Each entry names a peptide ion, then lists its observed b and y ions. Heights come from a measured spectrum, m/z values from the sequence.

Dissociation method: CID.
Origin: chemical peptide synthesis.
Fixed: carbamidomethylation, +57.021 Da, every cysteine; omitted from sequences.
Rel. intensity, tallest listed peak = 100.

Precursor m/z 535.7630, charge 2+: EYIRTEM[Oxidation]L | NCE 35
279.137 97 y2
293.113 14 b2
389.710 9 y6²⁺
406.197 9 b3
408.180 14 y3
470.216 100 b7²⁺
471.242 20 y7²⁺
509.228 37 y4
562.298 11 b4
663.346 6 b5
665.329 77 y5
778.413 34 y6
792.389 26 b6
939.424 9 b7

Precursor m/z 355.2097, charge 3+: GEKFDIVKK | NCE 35
147.113 17 y1
187.071 25 b2
231.621 2 b4²⁺
244.184 100 y4²⁺
275.208 42 y2
289.134 78 b5²⁺
301.697 7 y5²⁺
315.166 5 b3
345.676 34 b6²⁺
374.276 86 y3
375.231 44 y6²⁺
439.279 100 y7²⁺
459.258 4 b8²⁺
462.235 4 b4
487.360 17 y4
503.800 6 y8²⁺
577.262 93 b5
602.387 5 y5
690.346 14 b6
749.456 6 y6
789.414 2 b7

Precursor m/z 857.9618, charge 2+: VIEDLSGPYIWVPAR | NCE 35
342.202 2 b3
343.209 95 y3
442.277 53 y4
457.229 11 b4
570.313 15 b5
628.357 82 y5
629.851 33 y11²⁺
657.345 20 b6
687.364 1 y12²⁺
714.367 18 b7
741.441 13 y6
751.886 6 y13²⁺
808.428 2 y14²⁺
904.504 2 y7
974.483 9 b9
1001.557 56 y8
1058.578 78 y9
1087.567 47 b10
1145.610 65 y10
1258.694 6 y11
1273.646 36 b11
1372.715 82 b12
1373.721 100 y12
1469.767 2 b13
1502.764 4 y13
1540.805 2 b14

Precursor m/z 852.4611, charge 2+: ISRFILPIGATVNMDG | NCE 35
357.224 2 b3
436.150 6 y4
504.293 2 b4
535.218 3 y5
585.356 1 b11²⁺
617.377 28 b5
636.266 11 y6
691.911 8 b13²⁺
707.303 2 y7
730.461 100 b6
752.403 3 y14²⁺
757.432 26 b14²⁺
764.324 13 y8
795.919 2 y15²⁺
814.945 32 b15²⁺
827.514 3 b7
877.408 1 y9
940.598 21 b8
974.461 77 y10
997.619 4 b9
1068.656 22 b10
1087.545 24 y11
1169.704 7 b11
1268.772 15 b12
1347.698 2 y13
1382.815 3 b13

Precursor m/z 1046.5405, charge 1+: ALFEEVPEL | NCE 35
358.197 5 y3
457.266 3 y4
461.239 2 b4
590.282 13 b5
689.350 100 b6
786.403 2 b7
915.446 8 b8